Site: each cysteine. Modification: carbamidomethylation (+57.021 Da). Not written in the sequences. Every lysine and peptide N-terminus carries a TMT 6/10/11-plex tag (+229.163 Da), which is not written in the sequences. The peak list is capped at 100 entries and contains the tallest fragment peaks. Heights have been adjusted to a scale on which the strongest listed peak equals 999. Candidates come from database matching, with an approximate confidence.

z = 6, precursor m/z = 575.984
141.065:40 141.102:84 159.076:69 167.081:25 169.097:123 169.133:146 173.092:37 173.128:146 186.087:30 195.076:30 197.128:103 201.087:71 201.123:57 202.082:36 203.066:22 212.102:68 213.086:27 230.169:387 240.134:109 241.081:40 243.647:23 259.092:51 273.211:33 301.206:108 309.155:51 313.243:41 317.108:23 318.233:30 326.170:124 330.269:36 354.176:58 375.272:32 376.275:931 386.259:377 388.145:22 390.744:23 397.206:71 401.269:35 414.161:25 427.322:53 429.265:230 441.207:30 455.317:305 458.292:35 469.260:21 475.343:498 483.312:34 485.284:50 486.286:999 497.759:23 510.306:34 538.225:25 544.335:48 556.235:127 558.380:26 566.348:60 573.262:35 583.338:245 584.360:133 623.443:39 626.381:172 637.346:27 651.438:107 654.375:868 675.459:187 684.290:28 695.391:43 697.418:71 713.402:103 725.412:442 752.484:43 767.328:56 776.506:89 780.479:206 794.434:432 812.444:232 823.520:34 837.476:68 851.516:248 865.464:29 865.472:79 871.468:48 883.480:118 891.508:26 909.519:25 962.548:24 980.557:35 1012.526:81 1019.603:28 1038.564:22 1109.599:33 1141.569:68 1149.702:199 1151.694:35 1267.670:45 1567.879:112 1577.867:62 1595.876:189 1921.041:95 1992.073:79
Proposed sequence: AQGPAASAEEPKPVEAPAANSDQTVTVK (99%)
PTMs: only the fixed ones; Molecular formula: C141[13C]12H251N36[15N]3O50; Calculated mass: 3449.8611 Da; Share of listed intensity explained: 84%; Source protein: Brain acid soluble protein 1 (BASP1, P80723); Protein's organism: Homo sapiens; Neutral mass: 3449.860 Da
What each peak is:
141.065 internal-AS-H2O
141.102 internal-PA-CO
159.076 internal-AS
169.097 internal-PA
169.133 internal-PV-CO
173.092 internal-AE-CO
173.128 internal-TV-CO
186.087 internal-QG
197.128 internal-PV
201.087 internal-AE
201.123 internal-TV
202.082 internal-NS
203.066 internal-SD
230.169 intact tag
240.134 internal-PAA
241.081 internal-EE-H2O
259.092 internal-EE
273.211 a1+
301.206 b1+
317.108 internal-NSD
326.170 internal-PVE
354.176 internal-QGPA
376.275 y1+
388.145 internal-ANSD
397.206 internal-PVEA
401.269 a2+
427.322 internal-PK-CO
429.265 b2+
441.207 internal-PAANS
455.317 internal-PK
458.292 a3+
469.260 b3-NH3+
475.343 y2+
486.286 b3+
556.235 internal-PAANSD
558.380 y3-H2O+
566.348 internal-EPK-H2O
583.338 b4+
584.360 internal-EPK
626.381 a5+
637.346 b5-NH3+
651.438 internal-PKPV
654.375 b5+
675.459 y4+
697.418 a6+
713.402 internal-EEPK
725.412 b6+
776.506 y5+
780.479 internal-PKPVE
794.434 b7-H2O+
812.444 b7+
851.516 internal-PKPVEA
865.472 b8-H2O+
871.468 y15-NH3++
883.480 b8+
1012.526 b9+
1141.569 b10+
1567.879 a12+
1577.867 b12-H2O+
1595.876 b12+
1921.041 b15+
1992.073 b16+

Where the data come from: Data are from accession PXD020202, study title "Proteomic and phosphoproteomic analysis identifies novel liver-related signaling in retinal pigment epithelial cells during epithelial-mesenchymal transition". The sample comes from Homo sapiens. Sample details: strain: hiPSC-derived retinal pigment epithelium (from IMR-90 fibroblast iPSCs); material: cells. The proteins had been digested by trypsin. Analysis was carried out on Q Exactive. Fragment m/z values are singly charged equivalents where a charge could be assigned, and as recorded otherwise.